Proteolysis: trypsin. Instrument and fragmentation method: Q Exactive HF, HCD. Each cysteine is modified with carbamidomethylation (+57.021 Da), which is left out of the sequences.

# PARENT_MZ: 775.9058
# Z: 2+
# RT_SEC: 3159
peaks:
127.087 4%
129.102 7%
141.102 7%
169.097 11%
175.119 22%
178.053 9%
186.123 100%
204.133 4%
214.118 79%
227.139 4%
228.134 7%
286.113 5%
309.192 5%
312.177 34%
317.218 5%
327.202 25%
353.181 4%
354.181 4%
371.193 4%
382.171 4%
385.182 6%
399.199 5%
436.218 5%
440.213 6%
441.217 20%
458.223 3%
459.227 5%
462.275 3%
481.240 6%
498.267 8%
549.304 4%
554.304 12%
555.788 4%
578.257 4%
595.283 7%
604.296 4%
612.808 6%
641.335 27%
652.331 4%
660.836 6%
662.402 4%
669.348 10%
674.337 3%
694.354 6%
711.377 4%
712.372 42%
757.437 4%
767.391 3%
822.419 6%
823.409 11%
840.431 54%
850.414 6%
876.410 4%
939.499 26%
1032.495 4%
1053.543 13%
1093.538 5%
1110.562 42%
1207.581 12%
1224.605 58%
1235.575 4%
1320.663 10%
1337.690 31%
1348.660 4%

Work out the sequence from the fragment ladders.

Precursor neutral mass is 1549.797 Da (m/z 775.9058, charge state 2+).

Beginning at water plus a proton (19.018), read the y ions from the C-terminus:
y1 175.119: +156.101 = R
y2 312.177: +137.058 = H
y3 441.217: +129.040 = E
y4 554.304: +113.087 = L/I
y5 641.335: +87.031 = S
y6 712.372: +71.037 = A
y7 840.431: +128.059 = Q
y8 939.499: +99.068 = V
y9 1053.543: +114.044 = N
y10 1110.562: +57.019 = G
y11 1224.605: +114.043 = N
y12 1337.690: +113.085 = L/I
Mass difference, last y ion to MH+: 213.11 = perhaps G + R, or N + V (order unknown)

b series (read from the N-terminus; start 1.007, a proton):
b2 214.118: +213.111 = perhaps G + R, or N + V (order unknown)
b3 327.202: +113.084 = L/I
b5 498.267: +171.065 = perhaps G + N (order unknown)
b7 711.377: +213.110 = perhaps G + R, or N + V (order unknown)

That gives <gap 213.111>LNGNVQASLEHR; these steps do not settle the rest. Read L as L or I.

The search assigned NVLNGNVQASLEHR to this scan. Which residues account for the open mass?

- NV: calculated 213.111, observed 213.111
Whole peptide: calculated 1549.796 Da, measured 1549.797.

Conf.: 99%
Fragment matches:
* 175.12 = y1+
* 186.12 = a2+
* 214.12 = b2+
* 228.13 = internal LN
* 286.11 = internal NGN
* 309.19 = b3-H2O+
* 312.18 = y2+
* 327.20 = b3+
* 385.18 = internal NGNV
* 399.20 = internal LNGN
* 441.22 = y3+
* 481.24 = b5-NH3+
* 498.27 = b5+
* 554.30 = y4+
* 555.79 = y10++
* 595.28 = b6-NH3+
* 604.30 = y11-NH3++
* 612.81 = y11++
* 641.34 = y5+
* 660.84 = y12-NH3++
* 669.35 = y12++
* 694.35 = b7-NH3+
* 711.38 = b7+
* 712.37 = y6+
* 767.39 = precursor-NH3++
* 823.41 = y7-NH3+
* 840.43 = y7+
* 939.50 = y8+
* 1053.54 = y9+
* 1093.54 = y10-NH3+
* 1110.56 = y10+
* 1207.58 = y11-NH3+
* 1224.61 = y11+
* 1320.66 = y12-NH3+
* 1337.69 = y12+